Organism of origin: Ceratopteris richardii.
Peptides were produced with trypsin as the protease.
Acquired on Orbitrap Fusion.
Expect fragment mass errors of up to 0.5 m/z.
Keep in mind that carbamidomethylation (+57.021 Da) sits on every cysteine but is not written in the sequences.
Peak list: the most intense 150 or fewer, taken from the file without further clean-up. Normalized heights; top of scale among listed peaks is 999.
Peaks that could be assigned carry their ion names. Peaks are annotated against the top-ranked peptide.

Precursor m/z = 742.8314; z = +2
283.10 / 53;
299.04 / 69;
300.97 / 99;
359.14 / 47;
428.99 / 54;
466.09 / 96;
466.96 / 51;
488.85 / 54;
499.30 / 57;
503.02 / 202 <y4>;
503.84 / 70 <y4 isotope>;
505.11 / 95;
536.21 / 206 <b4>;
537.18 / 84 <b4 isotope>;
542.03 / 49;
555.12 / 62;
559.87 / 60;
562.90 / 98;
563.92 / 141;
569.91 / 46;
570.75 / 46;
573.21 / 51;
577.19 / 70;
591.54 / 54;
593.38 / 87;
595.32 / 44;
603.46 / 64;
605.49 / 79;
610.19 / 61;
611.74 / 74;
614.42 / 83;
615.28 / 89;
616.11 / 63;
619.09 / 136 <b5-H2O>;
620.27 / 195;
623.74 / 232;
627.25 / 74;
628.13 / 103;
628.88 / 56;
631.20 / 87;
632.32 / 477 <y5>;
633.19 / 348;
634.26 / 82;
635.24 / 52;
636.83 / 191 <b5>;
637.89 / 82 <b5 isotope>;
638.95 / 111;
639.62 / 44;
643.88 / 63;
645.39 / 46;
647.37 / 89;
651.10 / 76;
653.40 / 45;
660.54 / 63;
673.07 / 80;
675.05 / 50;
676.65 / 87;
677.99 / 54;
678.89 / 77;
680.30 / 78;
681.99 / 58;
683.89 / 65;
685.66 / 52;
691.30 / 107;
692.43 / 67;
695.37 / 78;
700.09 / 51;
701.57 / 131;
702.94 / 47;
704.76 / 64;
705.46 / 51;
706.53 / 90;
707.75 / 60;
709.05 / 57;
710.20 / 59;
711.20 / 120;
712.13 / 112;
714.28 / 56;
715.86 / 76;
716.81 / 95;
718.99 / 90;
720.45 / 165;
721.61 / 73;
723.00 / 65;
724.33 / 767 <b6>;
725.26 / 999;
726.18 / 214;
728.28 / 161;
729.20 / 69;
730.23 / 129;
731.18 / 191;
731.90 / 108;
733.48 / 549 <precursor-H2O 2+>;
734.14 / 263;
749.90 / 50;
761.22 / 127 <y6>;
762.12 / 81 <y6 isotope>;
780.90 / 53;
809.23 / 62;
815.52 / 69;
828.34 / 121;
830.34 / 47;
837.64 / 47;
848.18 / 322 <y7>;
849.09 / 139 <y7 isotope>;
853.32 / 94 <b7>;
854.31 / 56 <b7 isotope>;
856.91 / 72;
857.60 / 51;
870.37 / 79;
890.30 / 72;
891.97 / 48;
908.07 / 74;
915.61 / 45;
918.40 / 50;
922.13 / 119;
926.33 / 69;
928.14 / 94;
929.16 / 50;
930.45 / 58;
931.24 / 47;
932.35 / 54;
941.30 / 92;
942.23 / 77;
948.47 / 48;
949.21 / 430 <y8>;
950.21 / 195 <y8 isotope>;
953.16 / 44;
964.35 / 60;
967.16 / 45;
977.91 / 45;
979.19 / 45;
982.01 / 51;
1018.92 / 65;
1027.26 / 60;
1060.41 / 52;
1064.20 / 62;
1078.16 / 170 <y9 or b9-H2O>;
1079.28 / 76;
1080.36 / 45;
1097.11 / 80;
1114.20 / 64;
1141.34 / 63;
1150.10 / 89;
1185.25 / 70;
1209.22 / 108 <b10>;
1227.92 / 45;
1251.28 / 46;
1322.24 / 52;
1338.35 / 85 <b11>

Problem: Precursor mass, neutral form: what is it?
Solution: Neutral mass = 2 × (m/z − 1.00728) = 1483.648 Da.

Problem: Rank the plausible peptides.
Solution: GYWETSEENLEK (prob. 99%)

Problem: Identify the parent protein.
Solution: magnesium chelatase (KP509_29G000200, A0A8T2R3X6), residues 1397 to 1408 (other genes whose proteins hold it: 1).